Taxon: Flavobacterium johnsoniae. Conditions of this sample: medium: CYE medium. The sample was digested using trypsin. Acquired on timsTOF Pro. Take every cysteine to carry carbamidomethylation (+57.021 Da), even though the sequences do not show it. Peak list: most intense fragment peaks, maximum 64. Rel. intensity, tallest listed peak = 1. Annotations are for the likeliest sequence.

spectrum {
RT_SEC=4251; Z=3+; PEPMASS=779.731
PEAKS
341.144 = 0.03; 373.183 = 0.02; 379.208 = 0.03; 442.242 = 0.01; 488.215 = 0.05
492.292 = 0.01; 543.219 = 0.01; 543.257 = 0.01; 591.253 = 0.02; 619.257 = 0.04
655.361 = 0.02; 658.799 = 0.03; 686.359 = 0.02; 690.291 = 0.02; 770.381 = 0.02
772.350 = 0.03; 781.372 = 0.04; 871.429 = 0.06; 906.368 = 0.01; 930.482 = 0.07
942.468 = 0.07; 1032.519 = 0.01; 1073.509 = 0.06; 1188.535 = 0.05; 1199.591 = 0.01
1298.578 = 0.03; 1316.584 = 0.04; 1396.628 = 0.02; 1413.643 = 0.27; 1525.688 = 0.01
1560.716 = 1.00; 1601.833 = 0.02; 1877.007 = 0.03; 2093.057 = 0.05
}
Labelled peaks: 442.242 is y4+, 686.359 is y6+ +MI, 930.482 is y8+ +PF, 1601.833 is y15+
Sequence: LEGTFTSPTVTTATPFMIHTGK - uncertain